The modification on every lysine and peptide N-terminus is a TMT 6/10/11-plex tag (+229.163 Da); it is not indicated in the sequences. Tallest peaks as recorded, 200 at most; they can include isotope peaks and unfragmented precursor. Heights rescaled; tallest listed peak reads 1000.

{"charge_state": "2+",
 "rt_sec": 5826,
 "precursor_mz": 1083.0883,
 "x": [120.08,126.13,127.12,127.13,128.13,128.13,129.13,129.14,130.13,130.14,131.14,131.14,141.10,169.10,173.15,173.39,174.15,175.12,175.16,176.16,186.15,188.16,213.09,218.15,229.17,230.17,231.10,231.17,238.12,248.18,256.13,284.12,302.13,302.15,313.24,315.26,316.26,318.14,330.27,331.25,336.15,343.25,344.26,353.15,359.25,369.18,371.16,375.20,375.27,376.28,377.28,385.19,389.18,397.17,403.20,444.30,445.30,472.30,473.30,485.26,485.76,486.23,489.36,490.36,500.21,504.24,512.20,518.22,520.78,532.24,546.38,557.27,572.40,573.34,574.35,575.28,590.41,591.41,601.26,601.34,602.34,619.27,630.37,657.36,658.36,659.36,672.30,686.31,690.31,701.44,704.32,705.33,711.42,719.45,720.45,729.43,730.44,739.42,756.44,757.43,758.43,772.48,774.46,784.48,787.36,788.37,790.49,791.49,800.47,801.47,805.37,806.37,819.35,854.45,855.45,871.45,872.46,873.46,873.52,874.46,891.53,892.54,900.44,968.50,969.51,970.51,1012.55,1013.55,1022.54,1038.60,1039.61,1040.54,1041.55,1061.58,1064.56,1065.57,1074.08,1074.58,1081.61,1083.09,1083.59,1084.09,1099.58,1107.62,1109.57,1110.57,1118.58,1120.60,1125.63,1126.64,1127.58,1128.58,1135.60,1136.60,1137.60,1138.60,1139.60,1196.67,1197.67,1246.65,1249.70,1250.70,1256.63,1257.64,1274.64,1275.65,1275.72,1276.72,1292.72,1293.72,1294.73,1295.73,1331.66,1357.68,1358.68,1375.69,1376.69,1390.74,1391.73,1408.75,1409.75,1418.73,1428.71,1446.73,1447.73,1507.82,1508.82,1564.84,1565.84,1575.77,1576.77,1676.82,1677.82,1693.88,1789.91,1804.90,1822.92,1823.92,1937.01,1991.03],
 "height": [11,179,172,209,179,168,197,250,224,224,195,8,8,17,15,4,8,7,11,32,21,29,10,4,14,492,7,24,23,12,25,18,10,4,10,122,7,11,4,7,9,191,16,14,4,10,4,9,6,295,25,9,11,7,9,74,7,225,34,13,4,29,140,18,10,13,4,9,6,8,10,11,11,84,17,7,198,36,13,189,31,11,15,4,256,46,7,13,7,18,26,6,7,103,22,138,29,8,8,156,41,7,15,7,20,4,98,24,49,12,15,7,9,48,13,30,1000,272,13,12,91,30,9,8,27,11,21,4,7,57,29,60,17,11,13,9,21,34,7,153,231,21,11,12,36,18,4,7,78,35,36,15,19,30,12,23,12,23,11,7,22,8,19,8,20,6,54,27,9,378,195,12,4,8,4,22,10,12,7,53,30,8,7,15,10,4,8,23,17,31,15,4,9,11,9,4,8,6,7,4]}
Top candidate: LEEGVDPASFTAETLK
Match probability: 99%
Modifications: only the fixed ones
Monoisotopic mass: 2164.1669 Da
Precursor error: -2.2 ppm
Intensity explained: 91%
Cleavages seen: 15 of 15
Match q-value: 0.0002
Protein: Medium-chain acyl-CoA ligase ACSF2, mitochondrial (Acsf2, Q9VMR6)
Stretches of unproven order: none
Annotated peaks: 872.46 -> b6, 230.17 -> cleaved tag, 1293.72 -> y10, 376.28 -> y1, 873.46 -> b6 iso1, 658.36 -> b4, 129.14 -> reporter ion, 1083.59 -> parent²⁺ iso1, 472.30 -> b2, 130.14 -> reporter ion, 130.13 -> reporter ion, 127.13 -> reporter ion, 590.41 -> y3, 129.13 -> reporter ion, 131.14 -> reporter ion, 1294.73 -> y10 iso1, 343.25 -> b1, 601.34 -> b3, 128.13 -> reporter ion, 126.13 -> reporter ion, 127.12 -> reporter ion, 128.13 -> reporter ion, 757.43 -> b5, 1083.09 -> parent²⁺, 489.36 -> y2, 729.43 -> a5, 315.26 -> a1, 719.45 -> y4, 790.49 -> y5, 891.53 -> y6, 573.34 -> a3, 1125.63 -> y8, 444.30 -> a2, 1040.54 -> b8, 1038.60 -> y7, 1275.72 -> y10-H2O, 1408.75 -> y11, 854.45 -> b6-H2O, 659.36 -> b4 iso1, 758.43 -> b5 iso1, 591.41 -> y3 iso1, 1109.57 -> b9-H2O, 1127.58 -> b9, 1126.64 -> y8 iso1, 1074.58 -> parent-NH3²⁺, 473.30 -> b2 iso1, 1575.77 -> b13, 602.34 -> b3 iso1, 892.54 -> y6 iso1, 1409.75 -> y11 iso1, 1039.61 -> y7 iso1, 730.44 -> a5 iso1, 1276.72 -> y10-H2O iso1, 969.51 -> b7, 256.13 -> int(PAS), 377.28 -> y1 iso1, 791.49 -> y5 iso1, 231.17 -> cleaved tag iso1, 1564.84 -> y13, 1196.67 -> y9, 238.12 -> int(PAS-H2O), 1375.69 -> b11, 720.45 -> y4 iso1, 1074.08 -> parent-H2O²⁺, 1012.55 -> a8, 1084.09 -> parent²⁺ iso2, 1274.64 -> b10, 1256.63 -> b10-H2O, 701.44 -> y4-H2O, 1110.57 -> b9-H2O iso1, 284.12 -> int(DPA), 490.36 -> y2 iso1, 574.35 -> a3 iso1, 169.10 -> int(PA), 1041.55 -> b8 iso1, 1565.84 -> y13 iso1, 344.26 -> b1 iso1, 1128.58 -> b9 iso1, 1446.73 -> b12, 1576.77 -> b13 iso1, 630.37 -> a4, 855.45 -> b6-H2O iso1, 504.24 -> int(PASFT), 873.52 -> y6-H2O, 1107.62 -> y8-H2O, 1295.73 -> y10 iso2, 1390.74 -> y11-H2O, 874.46 -> b6 iso2, 318.14 -> int(SFT-H2O), 1693.88 -> y14, 120.08 -> imm. F, 572.40 -> y3-H2O, 1197.67 -> y9 iso1, 1099.58 -> a9, 970.51 -> b7 iso1, 213.09 -> int(DP), 302.13 -> int(TAE), 369.18 -> int(GVDP), 1376.69 -> b11 iso1, 1447.73 -> b12 iso1, 336.15 -> int(SFT), 403.20 -> int(PASF), 1789.91 -> b15, 739.42 -> b5-H2O, 1257.64 -> b10-H2O iso1, 141.10 -> int(PA-CO), 1357.68 -> b11-H2O, 131.14 -> reporter ion, 1418.73 -> a12, 1822.92 -> y15, 575.28 -> int(PASFTA), 1391.73 -> y11-H2O iso1, 1022.54 -> b8-H2O, 316.26 -> a1 iso1, 1428.71 -> b12-H2O, 445.30 -> a2 iso1, 772.48 -> y5-H2O, 1246.65 -> a10, 231.10 -> int(ET), 1275.65 -> b10 iso1, 1823.92 -> y15 iso1, 1013.55 -> a8 iso1, 1358.68 -> b11-H2O iso1, 371.16 -> int(DPAS), 1507.82 -> y12, 1804.90 -> y15-H2O, 1676.82 -> b14, 359.25 -> y1-NH3

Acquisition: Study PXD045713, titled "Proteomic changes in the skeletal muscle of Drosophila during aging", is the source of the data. Species sampled: Drosophila melanogaster. The sample: run type: fraction series; strain: w1118; material: thorax (skeletal muscle), male; mixed conditions: age 1 week and 8 weeks; fraction: 10. The digesting enzyme was trypsin. Instrument and fragmentation method: Orbitrap Fusion, HCD.